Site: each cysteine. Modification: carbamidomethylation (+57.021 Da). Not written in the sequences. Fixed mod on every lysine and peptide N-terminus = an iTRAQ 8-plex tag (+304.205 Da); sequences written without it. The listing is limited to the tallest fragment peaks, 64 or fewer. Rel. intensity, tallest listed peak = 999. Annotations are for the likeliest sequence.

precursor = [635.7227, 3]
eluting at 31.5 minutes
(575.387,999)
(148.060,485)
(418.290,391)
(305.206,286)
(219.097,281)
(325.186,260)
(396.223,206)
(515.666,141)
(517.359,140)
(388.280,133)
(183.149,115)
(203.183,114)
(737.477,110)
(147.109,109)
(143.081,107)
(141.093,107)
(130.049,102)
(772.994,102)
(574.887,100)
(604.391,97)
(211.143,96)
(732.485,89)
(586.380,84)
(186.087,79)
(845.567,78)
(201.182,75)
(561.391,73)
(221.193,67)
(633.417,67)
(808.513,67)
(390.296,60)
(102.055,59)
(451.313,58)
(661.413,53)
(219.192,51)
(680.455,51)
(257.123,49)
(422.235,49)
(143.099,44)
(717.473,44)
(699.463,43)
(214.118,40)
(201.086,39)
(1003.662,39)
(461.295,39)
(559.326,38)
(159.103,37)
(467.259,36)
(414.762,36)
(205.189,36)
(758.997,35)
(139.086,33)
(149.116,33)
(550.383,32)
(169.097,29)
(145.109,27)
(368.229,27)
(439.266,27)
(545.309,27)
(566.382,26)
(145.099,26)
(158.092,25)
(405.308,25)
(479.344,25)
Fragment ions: y1 (148.060) | y2 (219.097) | b1 (418.290) | b2 (517.359) | b3 (604.391) | b4 (717.473) | b5 2+ (575.387) | b7 2+ (680.455) | b8 2+ (737.477) | b9 2+ (772.994) | b10 2+ (808.513) | y1-H2O (130.049) | y2-H2O (201.086) | b3-H2O (586.380) | b4-H2O (699.463) | b5-H2O 2+ (566.382) | a1 (390.296) | int AA (143.081) | int NA-CO (158.092) | int PL-CO (183.149) | int NA (186.087) | int PL (211.143) | int AAA (214.118) | int NAA (257.123) | int PLN (325.186) | int PLNA (396.223) | int PLNAA (467.259) | int SIK (633.417) | int VSIK (732.485)
Matches:
1. IVSIKPLNAAAAQ[Deamidated] (99%)
Modifications: deamidation on Q13; Monoisotopic mass: 1904.1556 Da; Share of listed intensity explained: 66%; Backbone bonds with an ion: 11 of 12; Protein match: Phycobilisome small rod linker polypeptide (cpcD, B0JT34); Location: 62-74; Species: Microcystis aeruginosa; Stretches of unproven order: P6-L7

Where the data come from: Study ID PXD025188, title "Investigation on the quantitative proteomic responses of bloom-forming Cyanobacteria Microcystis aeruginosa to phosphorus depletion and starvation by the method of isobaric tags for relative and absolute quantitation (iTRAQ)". The sample derives from Microcystis aeruginosa. Experimental condition: strain: FACHB-905; material: cells; medium: BG-11 with varied phosphorus; time: 7 days; mixed conditions: phosphorus 5.4 mg/L (2 replicates), 0.054 mg/L (3 replicates), 0 mg/L (3 replicates); fraction: SCX fraction 9. Digest: trypsin. Spectra were acquired by HCD fragmentation; the instrument was Q Exactive HF.